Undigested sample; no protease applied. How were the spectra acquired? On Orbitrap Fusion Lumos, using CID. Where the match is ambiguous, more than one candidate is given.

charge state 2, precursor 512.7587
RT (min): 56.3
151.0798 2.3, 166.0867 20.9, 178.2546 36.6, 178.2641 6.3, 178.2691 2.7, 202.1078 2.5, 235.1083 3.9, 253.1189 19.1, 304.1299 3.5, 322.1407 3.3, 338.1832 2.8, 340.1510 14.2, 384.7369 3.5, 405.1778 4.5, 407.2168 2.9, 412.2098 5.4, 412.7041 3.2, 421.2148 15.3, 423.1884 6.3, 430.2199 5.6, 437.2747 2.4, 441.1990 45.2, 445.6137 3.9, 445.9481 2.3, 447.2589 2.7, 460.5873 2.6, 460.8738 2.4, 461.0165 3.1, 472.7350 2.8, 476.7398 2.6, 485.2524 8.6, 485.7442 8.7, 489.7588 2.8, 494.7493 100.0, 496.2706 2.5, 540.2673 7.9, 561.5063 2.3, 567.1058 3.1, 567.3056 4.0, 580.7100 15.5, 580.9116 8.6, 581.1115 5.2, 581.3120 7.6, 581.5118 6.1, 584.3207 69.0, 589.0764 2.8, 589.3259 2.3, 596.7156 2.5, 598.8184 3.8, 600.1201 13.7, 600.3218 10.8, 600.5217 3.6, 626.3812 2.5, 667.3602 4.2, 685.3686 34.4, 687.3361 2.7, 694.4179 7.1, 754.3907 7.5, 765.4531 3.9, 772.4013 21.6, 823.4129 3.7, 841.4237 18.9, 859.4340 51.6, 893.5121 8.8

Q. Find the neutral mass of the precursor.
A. (m/z − 1.00728) × 2 = 1023.503 Da.

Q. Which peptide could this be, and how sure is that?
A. SHLFVTSSF 99%

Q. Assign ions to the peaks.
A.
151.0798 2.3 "none", 166.0867 20.9 "y1", 178.2546 36.6 "none", 178.2641 6.3 "none", 178.2691 2.7 "none", 202.1078 2.5 "none", 235.1083 3.9 "y2-H2O", 253.1189 19.1 "y2", 304.1299 3.5 "none", 322.1407 3.3 "y3-H2O", 338.1832 2.8 "b3", 340.1510 14.2 "y3", 384.7369 3.5 "none", 405.1778 4.5 "none", 407.2168 2.9 "none", 412.2098 5.4 "none", 412.7041 3.2 "none", 421.2148 15.3 "b8-H2O 2+", 423.1884 6.3 "y4-H2O", 430.2199 5.6 "b8 2+", 437.2747 2.4 "none", 441.1990 45.2 "y4", 445.6137 3.9 "none", 445.9481 2.3 "none", 447.2589 2.7 "none", 460.5873 2.6 "none", 460.8738 2.4 "none", 461.0165 3.1 "none", 472.7350 2.8 "none", 476.7398 2.6 "none", 485.2524 8.6 "b4", 485.7442 8.7 "none", 489.7588 2.8 "none", 494.7493 100.0 "none", 496.2706 2.5 "none", 540.2673 7.9 "y5", 561.5063 2.3 "none", 567.1058 3.1 "none", 567.3056 4.0 "none", 580.7100 15.5 "none", 580.9116 8.6 "none", 581.1115 5.2 "none", 581.3120 7.6 "none", 581.5118 6.1 "none", 584.3207 69.0 "b5", 589.0764 2.8 "none", 589.3259 2.3 "none", 596.7156 2.5 "none", 598.8184 3.8 "none", 600.1201 13.7 "none", 600.3218 10.8 "none", 600.5217 3.6 "none", 626.3812 2.5 "none", 667.3602 4.2 "b6-H2O", 685.3686 34.4 "b6", 687.3361 2.7 "y6", 694.4179 7.1 "none", 754.3907 7.5 "b7-H2O", 765.4531 3.9 "none", 772.4013 21.6 "b7", 823.4129 3.7 "none", 841.4237 18.9 "b8-H2O", 859.4340 51.6 "b8", 893.5121 8.8 "none"

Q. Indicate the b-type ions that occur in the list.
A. b3, b4, b5, b6, b7 and b8.

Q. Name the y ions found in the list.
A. y1, y2, y3, y4, y5 and y6.

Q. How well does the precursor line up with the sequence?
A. Against the calculated m/z of 512.7585, the error is +0.3 ppm.